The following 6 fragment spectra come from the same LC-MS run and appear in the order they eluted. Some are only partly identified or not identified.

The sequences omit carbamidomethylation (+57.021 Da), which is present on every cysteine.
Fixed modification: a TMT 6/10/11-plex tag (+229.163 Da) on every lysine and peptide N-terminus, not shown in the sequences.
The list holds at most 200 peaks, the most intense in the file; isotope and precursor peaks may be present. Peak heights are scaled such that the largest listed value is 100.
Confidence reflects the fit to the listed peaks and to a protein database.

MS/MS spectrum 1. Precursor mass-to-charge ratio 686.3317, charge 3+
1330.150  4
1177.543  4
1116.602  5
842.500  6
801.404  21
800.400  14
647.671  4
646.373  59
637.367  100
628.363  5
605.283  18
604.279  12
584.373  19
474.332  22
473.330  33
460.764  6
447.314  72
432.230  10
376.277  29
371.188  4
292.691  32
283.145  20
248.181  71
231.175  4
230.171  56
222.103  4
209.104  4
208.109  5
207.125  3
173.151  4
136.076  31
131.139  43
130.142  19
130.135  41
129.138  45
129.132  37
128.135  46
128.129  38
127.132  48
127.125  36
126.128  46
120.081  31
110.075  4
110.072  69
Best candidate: no reliable match
Precursor neutral mass: 2055.973 Da

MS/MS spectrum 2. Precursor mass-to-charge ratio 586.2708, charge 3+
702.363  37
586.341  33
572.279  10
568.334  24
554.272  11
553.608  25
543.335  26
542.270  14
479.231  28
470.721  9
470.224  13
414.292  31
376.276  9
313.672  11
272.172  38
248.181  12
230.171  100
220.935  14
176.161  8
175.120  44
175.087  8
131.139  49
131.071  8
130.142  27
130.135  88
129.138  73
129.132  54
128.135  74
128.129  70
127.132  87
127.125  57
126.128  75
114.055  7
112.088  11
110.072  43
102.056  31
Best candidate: ALEEGDGSVSGSS[+79.9663]PR
How sure: 40%
Lower-ranked matches: ALEEGDGSVS[+79.9663]GSSPR (prob. 10%); ALEEGDGSVSGS[+79.9663]SPR (prob. 5%)
Precursor neutral mass: 1755.791 Da
Identified fragments (top candidate):
| m/z | ion |
|---|---|
| 230.17 | whole tag |
| 130.14 | tag reporter |
| 127.13 | tag reporter |
| 126.13 | tag reporter |
| 128.14 | tag reporter |
| 129.14 | tag reporter |
| 128.13 | tag reporter |
| 127.13 | tag reporter |
| 129.13 | tag reporter |
| 131.14 | tag reporter |
| 175.12 | y1 |
| 272.17 | y2 |
| 102.06 | imm E |
| 414.29 | b2 |
| 130.14 | tag reporter |
| 543.34 | b3 |
| 553.61 | precursor-H3PO4³⁺ |
| 112.09 | imm R-NH3 |
| 572.28 | y6-H3PO4 |

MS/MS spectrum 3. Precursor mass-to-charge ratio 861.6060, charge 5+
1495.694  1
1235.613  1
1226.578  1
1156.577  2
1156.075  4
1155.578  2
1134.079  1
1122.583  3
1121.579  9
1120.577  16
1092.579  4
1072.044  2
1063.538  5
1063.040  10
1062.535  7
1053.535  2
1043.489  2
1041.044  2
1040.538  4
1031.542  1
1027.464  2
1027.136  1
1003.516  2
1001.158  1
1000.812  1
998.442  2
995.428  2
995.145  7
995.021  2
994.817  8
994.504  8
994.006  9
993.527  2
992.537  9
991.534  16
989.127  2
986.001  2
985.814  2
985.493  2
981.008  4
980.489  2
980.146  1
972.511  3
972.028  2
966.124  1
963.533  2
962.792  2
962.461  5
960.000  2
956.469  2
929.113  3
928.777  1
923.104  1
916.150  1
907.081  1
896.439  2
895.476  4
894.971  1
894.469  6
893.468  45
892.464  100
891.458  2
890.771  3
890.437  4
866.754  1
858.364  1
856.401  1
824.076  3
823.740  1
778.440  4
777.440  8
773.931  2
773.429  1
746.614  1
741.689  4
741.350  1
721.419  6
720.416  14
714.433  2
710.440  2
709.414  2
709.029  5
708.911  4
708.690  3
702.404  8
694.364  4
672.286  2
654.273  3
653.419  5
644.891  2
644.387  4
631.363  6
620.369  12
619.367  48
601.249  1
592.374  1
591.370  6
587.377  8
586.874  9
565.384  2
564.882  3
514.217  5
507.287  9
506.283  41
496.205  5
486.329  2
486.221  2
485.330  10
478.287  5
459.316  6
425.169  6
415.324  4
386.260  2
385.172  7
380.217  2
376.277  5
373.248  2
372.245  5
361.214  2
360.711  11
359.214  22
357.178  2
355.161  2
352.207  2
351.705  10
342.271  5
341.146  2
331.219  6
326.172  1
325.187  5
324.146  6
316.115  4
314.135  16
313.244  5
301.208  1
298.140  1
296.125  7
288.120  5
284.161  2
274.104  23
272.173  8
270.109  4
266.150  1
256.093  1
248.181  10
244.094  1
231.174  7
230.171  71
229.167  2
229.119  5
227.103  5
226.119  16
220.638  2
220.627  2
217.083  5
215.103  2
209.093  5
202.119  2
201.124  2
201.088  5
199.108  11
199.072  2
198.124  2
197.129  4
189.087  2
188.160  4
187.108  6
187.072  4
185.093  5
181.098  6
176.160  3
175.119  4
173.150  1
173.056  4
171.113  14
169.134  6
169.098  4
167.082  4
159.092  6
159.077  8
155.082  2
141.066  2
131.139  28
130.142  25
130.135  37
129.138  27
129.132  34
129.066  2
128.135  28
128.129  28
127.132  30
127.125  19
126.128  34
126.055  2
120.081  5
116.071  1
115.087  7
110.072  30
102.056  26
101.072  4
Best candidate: unknown
Precursor neutral mass: 4302.994 Da

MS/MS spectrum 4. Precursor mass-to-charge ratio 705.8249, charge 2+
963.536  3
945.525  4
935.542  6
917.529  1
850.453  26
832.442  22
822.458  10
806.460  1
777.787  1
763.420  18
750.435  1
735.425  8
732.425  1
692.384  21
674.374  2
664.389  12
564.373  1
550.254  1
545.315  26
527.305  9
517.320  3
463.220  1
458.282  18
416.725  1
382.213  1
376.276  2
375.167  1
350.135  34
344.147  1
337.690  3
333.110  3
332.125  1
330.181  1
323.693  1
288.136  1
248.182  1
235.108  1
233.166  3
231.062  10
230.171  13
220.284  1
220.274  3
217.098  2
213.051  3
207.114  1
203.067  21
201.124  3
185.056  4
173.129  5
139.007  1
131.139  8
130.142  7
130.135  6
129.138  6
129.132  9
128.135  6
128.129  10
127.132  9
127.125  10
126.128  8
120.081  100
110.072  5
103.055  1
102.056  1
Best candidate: unknown
Precursor neutral mass: 1409.635 Da

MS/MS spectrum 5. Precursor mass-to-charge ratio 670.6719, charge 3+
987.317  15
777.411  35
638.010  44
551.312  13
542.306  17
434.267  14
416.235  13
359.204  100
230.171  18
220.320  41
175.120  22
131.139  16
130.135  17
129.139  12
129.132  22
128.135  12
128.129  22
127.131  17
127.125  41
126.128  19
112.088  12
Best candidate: unidentified
Precursor neutral mass: 2008.994 Da

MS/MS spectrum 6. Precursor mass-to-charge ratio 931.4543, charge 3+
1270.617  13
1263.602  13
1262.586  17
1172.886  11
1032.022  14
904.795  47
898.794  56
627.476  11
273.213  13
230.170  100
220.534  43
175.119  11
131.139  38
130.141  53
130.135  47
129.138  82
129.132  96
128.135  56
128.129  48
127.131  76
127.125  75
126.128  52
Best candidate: unknown
Precursor neutral mass: 2791.341 Da

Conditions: The biological material was derived from Mus musculus. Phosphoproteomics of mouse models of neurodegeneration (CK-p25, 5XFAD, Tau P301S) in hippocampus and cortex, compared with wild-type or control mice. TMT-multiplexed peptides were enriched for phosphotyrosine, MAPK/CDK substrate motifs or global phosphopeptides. The sample: method: TMT labelled, phosphopeptide enrichment, LC-MS/MS. Digest: trypsin. Fragmentation type: HCD.